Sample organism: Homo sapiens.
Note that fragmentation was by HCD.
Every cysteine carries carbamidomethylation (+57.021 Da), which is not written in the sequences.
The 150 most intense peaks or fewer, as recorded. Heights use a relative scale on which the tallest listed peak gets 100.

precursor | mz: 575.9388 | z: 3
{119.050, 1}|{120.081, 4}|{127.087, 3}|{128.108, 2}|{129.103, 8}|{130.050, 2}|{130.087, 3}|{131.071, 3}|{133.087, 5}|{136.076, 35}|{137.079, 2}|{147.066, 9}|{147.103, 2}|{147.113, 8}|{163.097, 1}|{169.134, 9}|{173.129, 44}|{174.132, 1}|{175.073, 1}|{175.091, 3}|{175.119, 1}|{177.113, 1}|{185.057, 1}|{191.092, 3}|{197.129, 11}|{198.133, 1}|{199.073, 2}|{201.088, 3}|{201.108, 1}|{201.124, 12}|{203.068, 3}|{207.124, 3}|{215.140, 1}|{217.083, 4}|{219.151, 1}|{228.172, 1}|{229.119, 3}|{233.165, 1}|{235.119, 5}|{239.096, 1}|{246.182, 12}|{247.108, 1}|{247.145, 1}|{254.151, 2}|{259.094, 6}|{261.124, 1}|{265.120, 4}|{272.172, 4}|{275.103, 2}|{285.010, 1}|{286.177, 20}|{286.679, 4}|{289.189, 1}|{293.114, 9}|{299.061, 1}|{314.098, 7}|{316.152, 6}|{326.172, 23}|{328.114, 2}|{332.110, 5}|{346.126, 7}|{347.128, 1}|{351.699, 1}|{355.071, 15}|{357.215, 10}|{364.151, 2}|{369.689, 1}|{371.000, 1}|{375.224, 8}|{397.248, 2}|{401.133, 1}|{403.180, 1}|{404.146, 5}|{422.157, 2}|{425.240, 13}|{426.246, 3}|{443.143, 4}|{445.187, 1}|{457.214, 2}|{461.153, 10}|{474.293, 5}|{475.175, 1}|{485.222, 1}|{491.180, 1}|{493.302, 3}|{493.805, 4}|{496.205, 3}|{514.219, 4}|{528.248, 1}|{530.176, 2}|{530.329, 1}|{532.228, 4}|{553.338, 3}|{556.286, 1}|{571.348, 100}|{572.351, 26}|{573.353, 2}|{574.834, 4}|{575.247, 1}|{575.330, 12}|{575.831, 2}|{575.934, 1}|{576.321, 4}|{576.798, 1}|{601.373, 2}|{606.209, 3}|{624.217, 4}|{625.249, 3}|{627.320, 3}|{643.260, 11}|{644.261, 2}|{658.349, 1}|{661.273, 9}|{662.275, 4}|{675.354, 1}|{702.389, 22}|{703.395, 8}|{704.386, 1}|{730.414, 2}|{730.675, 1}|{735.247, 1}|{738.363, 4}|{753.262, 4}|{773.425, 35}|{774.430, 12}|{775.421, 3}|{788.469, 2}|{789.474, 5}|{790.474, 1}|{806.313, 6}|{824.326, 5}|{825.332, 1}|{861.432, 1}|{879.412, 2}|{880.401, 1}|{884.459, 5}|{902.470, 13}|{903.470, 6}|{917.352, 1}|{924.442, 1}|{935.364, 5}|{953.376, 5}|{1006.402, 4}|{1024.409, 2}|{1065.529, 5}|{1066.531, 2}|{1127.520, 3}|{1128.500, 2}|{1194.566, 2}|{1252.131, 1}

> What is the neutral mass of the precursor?
1724.795 Da. Working: subtract the proton mass 1.00728 from the m/z, then multiply by 3.

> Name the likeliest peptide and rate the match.
SIDSEEYEAMPVEVK 99%

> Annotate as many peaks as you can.
y1 147.113, y2 246.182, y3 375.224, y4 474.293, y5 571.348, y5 2+ 286.177, y6 702.389, y6 2+ 351.699, y7 773.425, y8 902.470, y9 1065.529, y10 1194.566, b2 201.124, b3 316.152, b4 403.180, b5 532.228, b6 661.273, b7 824.326, b8 953.376, b9 1024.409, y1-H2O 129.103, y1-NH3 130.087, y2-H2O 228.172, y3-H2O 357.215, y5-H2O 553.338, y8-H2O 884.459, b5-H2O 514.219, b6-H2O 643.260, b8-H2O 935.364, b9-H2O 1006.402, a2 173.129, p 3+ 575.934, int(PV-CO) 169.134, int(DS-CO) 175.073, int(DS-H2O) 185.057, int(PV) 197.129, int(SE-H2O) 199.073, int(EA) 201.088, int(DS) 203.068, int(SE) 217.083, int(ID) 229.119, int(EE) 259.094, int(EY-CO) 265.120, int(EY-H2O) 275.103, int(EY) 293.114, int(DSE-H2O) 314.098, int(PVE) 326.172, int(SEE-H2O) 328.114, int(DSE) 332.110, int(SEE) 346.126, int(YEA) 364.151, int(EEY-H2O) 404.146, int(EEY) 422.157, int(PVEV) 425.240, int(MPVE) 457.214, int(DSEE) 461.153, immonium Y 136.076, immonium Y iso1 137.079, a2 iso1 174.132, int(PV) iso1 198.133, y5 2+ iso1 286.679, int(SEE) iso1 347.128, int(PVEV) iso1 426.246, y5 iso1 572.351, y5 iso2 573.353, b6-H2O iso1 644.261, b6 iso1 662.275, y6 iso1 703.395, y7 iso1 774.430, b7 iso1 825.332, y8 iso1 903.470, y9 iso1 1066.531

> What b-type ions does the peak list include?
b2, b3, b4, b5, b6, b7, b8 and b9.